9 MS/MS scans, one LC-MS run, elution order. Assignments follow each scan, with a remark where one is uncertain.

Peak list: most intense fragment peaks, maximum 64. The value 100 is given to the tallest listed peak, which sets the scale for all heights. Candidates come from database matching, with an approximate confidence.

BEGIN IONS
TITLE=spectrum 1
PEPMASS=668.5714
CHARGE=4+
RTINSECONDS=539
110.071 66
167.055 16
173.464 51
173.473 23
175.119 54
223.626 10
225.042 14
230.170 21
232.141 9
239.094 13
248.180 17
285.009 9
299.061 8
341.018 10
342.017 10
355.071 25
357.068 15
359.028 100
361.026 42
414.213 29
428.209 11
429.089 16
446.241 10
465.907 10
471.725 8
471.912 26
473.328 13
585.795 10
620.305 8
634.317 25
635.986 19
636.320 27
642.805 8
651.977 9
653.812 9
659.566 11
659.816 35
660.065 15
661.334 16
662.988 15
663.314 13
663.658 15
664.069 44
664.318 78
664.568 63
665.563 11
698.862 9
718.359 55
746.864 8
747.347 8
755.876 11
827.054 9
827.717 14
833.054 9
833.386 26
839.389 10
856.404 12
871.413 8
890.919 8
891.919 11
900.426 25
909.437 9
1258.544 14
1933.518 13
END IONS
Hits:
- [TMT6plex]-ESSAGGHSSNN[Deamidated]SRPISPSAGDRDR (0.45)
- [TMT6plex]-ESSAGGHSSN[Deamidated]NSRPISPSAGDRDR (0.30)
- anything else (0.25)
Peak identities for the leading candidate: imm(H) = 110.071, y1 = 175.119, y3++ = 223.626, cleaved tag = 230.170, b7++ = 428.209, b2 = 446.241, b8++ = 471.725, y13+++ = 471.912, y11++ = 585.795, y18+++ = 651.977, b5 = 661.334, parent-H2O++++ = 664.069, parent-NH3++++ = 664.318, parent-NH3++++ isotope = 664.568, y13-NH3++ = 698.862, b6 = 718.359, y14-H2O++ = 755.876, b23+++ = 833.054, b23+++ isotope = 833.386, b15++ = 856.404, b16-H2O++ = 890.919, y17-NH3++ = 900.426, b11 = 1258.544

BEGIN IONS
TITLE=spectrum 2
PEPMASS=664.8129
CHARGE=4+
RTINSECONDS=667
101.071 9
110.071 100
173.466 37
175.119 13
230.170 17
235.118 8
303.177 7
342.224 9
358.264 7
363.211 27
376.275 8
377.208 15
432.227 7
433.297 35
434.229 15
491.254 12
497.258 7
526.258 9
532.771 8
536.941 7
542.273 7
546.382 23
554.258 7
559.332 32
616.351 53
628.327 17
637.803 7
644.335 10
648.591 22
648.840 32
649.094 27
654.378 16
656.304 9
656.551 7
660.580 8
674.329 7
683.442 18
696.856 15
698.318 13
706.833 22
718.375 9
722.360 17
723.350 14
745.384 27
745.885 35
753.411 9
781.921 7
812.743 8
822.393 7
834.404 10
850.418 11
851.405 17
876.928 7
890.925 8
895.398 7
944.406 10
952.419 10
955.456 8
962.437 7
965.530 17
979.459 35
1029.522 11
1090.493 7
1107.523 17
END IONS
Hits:
- [TMT6plex]-ITDGHNNTQSDHQQQ[Deamidated]YQQQR (0.50)
- [TMT6plex]-ITDGHNNTQSDHQQQYQQ[Deamidated]QR (0.25)
- [TMT6plex]-ITDGHNNTQSDHQQ[Deamidated]QYQQQR (0.10)
- [TMT6plex]-ITDGHNNTQSDHQQQYQ[Deamidated]QQR (0.05)
Protein: F-box domain-containing protein (CTHT_0006740, G0RYH8)
Species: Chaetomium thermophilum
Peak identities for the leading candidate: imm(Q) = 101.071, imm(H) = 110.071, y1 = 175.119, cleaved tag = 230.170, y2 = 303.177, b5++ = 377.208, b6++ = 434.229, b7++ = 491.254, b8-H2O++ = 532.771, y4-NH3 = 542.273, y8++ = 554.258, b3 = 559.332, b4 = 616.351, b11-NH3++ = 698.318, b11++ = 706.833, y5 = 722.360, b5 = 753.411, b6-NH3 = 850.418, y6 = 851.405, y14++ = 895.398, y15++ = 952.419, y7-NH3 = 962.437, y7 = 979.459, y8-NH3 = 1090.493, y8 = 1107.523

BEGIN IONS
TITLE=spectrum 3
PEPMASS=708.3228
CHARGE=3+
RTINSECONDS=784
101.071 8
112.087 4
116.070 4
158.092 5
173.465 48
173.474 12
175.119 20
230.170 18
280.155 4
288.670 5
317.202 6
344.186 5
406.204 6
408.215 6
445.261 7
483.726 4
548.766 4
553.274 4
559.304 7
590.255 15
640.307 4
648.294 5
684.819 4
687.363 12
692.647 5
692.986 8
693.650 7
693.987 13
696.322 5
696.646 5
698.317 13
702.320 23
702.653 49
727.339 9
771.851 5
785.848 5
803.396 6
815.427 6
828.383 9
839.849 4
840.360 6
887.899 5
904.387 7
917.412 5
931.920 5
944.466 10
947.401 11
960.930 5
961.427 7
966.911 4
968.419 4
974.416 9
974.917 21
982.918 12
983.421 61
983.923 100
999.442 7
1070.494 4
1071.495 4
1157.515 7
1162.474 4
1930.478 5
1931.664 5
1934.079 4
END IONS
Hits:
- [TMT6plex]-SQNQQESAGNTSSFGSSR with a sodium ion in place of a proton (+21.982 Da) (unlocalised) (0.90)
Protein: Uncharacterized protein (CTHT_0019400, G0S324)
Species: Chaetomium thermophilum
Peak identities: imm(Q) = 101.071, imm(R-NH3) = 112.087, y1-NH3 = 158.092, y1 = 175.119, cleaved tag = 230.170, b1 = 317.202, y4 = 406.204, b2 = 445.261, y5 = 553.274, b3 = 559.304, y6 = 640.307, b4 = 687.363, parent-H2O+++ = 702.320, parent-NH3+++ = 702.653, y7 = 727.339, b5 = 815.427, y8 = 828.383, y16++ = 839.849, y10 = 999.442, y11 = 1070.494, y11 isotope = 1071.495, y12 = 1157.515

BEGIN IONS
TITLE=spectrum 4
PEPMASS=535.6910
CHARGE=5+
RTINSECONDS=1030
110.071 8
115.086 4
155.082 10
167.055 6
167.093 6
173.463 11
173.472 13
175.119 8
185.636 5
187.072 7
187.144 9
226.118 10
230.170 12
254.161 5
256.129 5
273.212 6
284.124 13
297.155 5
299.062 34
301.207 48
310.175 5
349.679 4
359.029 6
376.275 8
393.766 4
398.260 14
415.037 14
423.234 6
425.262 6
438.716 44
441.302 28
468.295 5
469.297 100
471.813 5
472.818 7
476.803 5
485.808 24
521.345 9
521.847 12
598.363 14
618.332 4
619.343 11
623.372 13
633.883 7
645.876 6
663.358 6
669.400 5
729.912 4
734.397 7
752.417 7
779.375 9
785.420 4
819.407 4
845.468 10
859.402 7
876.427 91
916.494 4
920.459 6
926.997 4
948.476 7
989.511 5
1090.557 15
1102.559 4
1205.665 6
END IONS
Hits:
- [TMT6plex]-APAPGEAPRPPNTVTIPC[Carbamidomethyl]H[Carbamidomethyl]HIR (0.70)
- anything else (0.30)
Peak identities: imm(H) = 110.071, internal-PG = 155.082, y1 = 175.119, internal-GE = 187.072, internal-APG = 226.118, cleaved tag = 230.170, internal-PR = 254.161, a1 = 273.212, internal-PGE = 284.124, b1 = 301.207, y4++ = 310.175, b2 = 398.260, y3 = 425.262, y6++ = 438.716, a3 = 441.302, b3 = 469.297, y4 = 619.343, b5 = 623.372, internal-PRPPNT = 663.358, b6-H2O = 734.397, b6 = 752.417, y5 = 779.375, y6-NH3 = 859.402, y6 = 876.427, y7 = 989.511, y8 = 1090.557

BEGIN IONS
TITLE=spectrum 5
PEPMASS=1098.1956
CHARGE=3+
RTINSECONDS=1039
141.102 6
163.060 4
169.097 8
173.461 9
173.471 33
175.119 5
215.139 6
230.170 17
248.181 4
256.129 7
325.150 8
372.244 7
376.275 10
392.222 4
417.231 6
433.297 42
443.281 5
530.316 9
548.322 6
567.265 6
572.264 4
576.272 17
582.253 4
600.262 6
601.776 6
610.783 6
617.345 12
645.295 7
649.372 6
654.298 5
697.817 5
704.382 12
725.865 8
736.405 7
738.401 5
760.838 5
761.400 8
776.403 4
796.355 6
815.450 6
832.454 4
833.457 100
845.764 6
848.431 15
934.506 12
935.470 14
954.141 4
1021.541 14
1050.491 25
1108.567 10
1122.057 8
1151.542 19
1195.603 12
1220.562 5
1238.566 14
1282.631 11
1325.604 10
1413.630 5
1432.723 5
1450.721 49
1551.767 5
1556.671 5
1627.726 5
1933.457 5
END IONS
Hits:
- [TMT6plex]-AAASSSGSSDTSSSSGALTPASSSSTPSTDGK[TMT6plex] at M+1 (0.99)
Protein: Calcium-dependent cysteine-type endopeptidase-like protein (CTHT_0021540, G0S3K1)
Species: Chaetomium thermophilum
Peak identities: internal-PA-CO = 141.102, internal-PA = 169.097, internal-LT = 215.139, cleaved tag = 230.170, internal-PAS = 256.129, b2 = 372.244, y1 = 376.275, y6++ = 417.231, y2 = 433.297, b3 = 443.281, b4 = 530.316, y3 = 548.322, b5 = 617.345, y4 = 649.372, b6 = 704.382, y13++ = 725.865, y5 = 736.405, b7 = 761.400, y6-H2O = 815.450, y6 = 833.457, b8 = 848.431, y7 = 934.506, b9 = 935.470, y8 = 1021.541, b10 = 1050.491, y9 = 1108.567, b11 = 1151.542, y10 = 1195.603, b12-H2O = 1220.562, b12 = 1238.566, y11 = 1282.631, b13 = 1325.604, y13-H2O = 1432.723, y13 = 1450.721, y14 = 1551.767, b16 = 1556.671, b17 = 1627.726

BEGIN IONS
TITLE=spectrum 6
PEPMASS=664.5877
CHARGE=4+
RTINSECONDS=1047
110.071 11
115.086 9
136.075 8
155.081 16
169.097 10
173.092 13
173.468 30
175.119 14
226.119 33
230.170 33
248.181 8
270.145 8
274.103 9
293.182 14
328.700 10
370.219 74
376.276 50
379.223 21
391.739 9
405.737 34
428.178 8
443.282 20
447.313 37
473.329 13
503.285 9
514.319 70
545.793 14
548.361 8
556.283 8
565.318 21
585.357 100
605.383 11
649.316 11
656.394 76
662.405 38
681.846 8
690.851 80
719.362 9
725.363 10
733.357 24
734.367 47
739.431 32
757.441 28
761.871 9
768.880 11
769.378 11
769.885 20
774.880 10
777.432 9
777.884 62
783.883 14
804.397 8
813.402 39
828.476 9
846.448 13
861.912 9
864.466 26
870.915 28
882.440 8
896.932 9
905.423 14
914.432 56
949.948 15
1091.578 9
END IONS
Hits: unidentified

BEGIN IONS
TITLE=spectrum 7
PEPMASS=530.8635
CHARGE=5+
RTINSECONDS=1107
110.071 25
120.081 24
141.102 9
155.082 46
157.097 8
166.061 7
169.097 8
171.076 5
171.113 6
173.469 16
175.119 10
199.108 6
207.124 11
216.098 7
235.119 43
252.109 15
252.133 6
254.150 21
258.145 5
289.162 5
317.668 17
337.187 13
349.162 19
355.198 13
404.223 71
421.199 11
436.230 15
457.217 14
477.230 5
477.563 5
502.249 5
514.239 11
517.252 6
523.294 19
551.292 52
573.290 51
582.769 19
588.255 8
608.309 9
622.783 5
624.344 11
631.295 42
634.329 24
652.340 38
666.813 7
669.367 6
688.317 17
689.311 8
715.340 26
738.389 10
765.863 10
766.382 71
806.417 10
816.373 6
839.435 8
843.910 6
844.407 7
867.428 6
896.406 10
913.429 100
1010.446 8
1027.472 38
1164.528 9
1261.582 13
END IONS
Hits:
- [TMT6plex]-GNFTN[Deamidated]TPGVTPAPHNPQDHFNR at M+2 (0.50)
- [TMT6plex]-GN[Deamidated]FTNTPGVTPAPHNPQDHFNR at M+2 (0.30)
- [TMT6plex]-GNFTNTPGVTPAPHNPQDHFNR at M+3 (0.05)
Protein: Uncharacterized protein (CTHT_0064040, G0SEK2)
Species: Chaetomium thermophilum
Peak identities for the leading candidate: imm(H) = 110.071, imm(F) = 120.081, internal-PA-CO = 141.102, internal-PG = 155.082, internal-GV = 157.097, internal-PA = 169.097, internal-TP-CO = 171.113, y1 = 175.119, internal-TP = 199.108, internal-PH-CO = 207.124, internal-PH = 235.119, internal-HN = 252.109, internal-PGV = 254.150, internal-GVT = 258.145, y2 = 289.162, internal-PHN = 349.162, internal-TPGV = 355.198, y10+++ = 421.199, y3 = 436.230, y7++ = 457.217, y12+++ = 477.230, y12+++ isotope = 477.563, y8++ = 514.239, internal-PAPHN = 517.252, y4 = 573.290, y9++ = 582.769, y10-NH3++ = 622.783, y10++ = 631.295, y11++ = 666.813, y5 = 688.317, y12++ = 715.340, y13++ = 765.863, y6 = 816.373, y15++ = 843.910, y15++ isotope = 844.407, y7-NH3 = 896.406, y7 = 913.429, y8-NH3 = 1010.446, y8 = 1027.472, y9 = 1164.528, y10 = 1261.582

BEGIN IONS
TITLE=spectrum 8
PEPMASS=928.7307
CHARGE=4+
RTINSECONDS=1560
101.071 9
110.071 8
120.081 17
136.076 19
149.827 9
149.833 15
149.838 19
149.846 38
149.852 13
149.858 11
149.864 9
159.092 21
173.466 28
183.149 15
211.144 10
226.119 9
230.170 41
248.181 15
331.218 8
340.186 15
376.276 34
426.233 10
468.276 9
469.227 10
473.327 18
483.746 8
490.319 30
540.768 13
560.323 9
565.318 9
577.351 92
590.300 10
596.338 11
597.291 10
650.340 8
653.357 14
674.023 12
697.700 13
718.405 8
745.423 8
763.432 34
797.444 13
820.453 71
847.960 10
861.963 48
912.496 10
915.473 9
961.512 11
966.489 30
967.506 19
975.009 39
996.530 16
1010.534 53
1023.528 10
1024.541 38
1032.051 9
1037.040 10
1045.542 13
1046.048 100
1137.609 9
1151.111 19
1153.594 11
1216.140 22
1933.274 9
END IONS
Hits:
- [TMT6plex]-THGAGPTDNVGK[TMT6plex]EPEAAPIEEQGFGWSNK[TMT6plex] at M+1 (0.80)
- [TMT6plex]-THGAGPTDNVGK[TMT6plex]EPEAAPIEEQ[Deamidated]GFGWSNK[TMT6plex] (0.20)
Protein: Catalase-peroxidase (katG, G0SFS6)
Species: Chaetomium thermophilum
Peak identities for the leading candidate: imm(Q) = 101.071, imm(H) = 110.071, imm(F) = 120.081, imm(W) = 159.092, internal-PI-CO = 183.149, internal-PI = 211.144, internal-AGP = 226.119, cleaved tag = 230.170, b1 = 331.218, internal-PIE = 340.186, y1 = 376.276, b7++ = 426.233, b2 = 468.276, internal-PIEE = 469.227, b8++ = 483.746, y2 = 490.319, b9++ = 540.768, y3-NH3 = 560.323, y3 = 577.351, b10++ = 590.300, b4 = 596.338, internal-PIEEQ = 597.291, b15+++ = 650.340, b5 = 653.357, b16+++ = 674.023, b17+++ = 697.700, y4-H2O = 745.423, y4 = 763.432, b12++ = 797.444, y5 = 820.453, b13++ = 861.963, b23+++ = 915.473, b8 = 966.489, b15++ = 975.009, b16++ = 1010.534, y7 = 1024.541, b17-H2O++ = 1037.040, b17++ = 1046.048, b19++ = 1151.111

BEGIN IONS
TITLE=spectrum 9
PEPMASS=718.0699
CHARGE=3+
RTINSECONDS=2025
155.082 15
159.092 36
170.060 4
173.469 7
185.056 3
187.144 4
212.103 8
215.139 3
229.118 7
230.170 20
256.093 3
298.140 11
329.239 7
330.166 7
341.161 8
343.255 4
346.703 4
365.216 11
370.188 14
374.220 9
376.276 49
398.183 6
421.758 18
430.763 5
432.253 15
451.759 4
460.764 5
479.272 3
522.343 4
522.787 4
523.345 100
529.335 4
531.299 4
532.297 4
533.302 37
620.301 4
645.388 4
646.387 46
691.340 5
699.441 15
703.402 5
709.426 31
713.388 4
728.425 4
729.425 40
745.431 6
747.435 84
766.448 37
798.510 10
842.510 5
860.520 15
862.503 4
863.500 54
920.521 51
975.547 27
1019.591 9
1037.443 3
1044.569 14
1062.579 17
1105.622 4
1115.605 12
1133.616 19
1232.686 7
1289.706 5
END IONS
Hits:
- [TMT6plex]-VSN[Deamidated]ITIDSAVGPGWFK[TMT6plex] at M+2 (0.90)
Protein: lytic cellulose monooxygenase (C4-dehydrogenating) (CTHT_0031380, G0S4L0)
Species: Chaetomium thermophilum
Peak identities: internal-GP = 155.082, imm(W) = 159.092, internal-IT-CO = 187.144, internal-GPG = 212.103, internal-IT = 215.139, internal-N[Deamidated]I = 229.118, cleaved tag = 230.170, b1 = 329.239, internal-N[Deamidated]IT = 330.166, internal-PGW = 341.161, y3-NH3++ = 346.703, y1 = 376.276, internal-GPGW = 398.183, y5++ = 432.253, y6++ = 460.764, y2 = 523.345, b3 = 531.299, b3 isotope = 532.297, b3 2nd isotope = 533.302, y3 = 709.426, b5 = 745.431, y4 = 766.448, y5 = 863.500, y6 = 920.521, y7 = 1019.591

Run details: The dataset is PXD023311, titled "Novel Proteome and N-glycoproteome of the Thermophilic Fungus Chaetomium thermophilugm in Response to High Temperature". The analysed material came from Thermochaetoides thermophila. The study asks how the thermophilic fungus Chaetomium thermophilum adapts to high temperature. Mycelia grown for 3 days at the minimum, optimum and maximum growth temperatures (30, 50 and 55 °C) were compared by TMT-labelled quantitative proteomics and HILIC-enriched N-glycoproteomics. Experimental condition: strain: CGMCC 3.17990; material: mycelium; medium: CCM medium; time: 3 days growth; temperature: 30, 50 and 55 °C mixed in one TMT set; fraction: 4. Peptides were generated by digestion with trypsin. The mass spectrometer used was Q Exactive Plus, with HCD as the fragmentation method.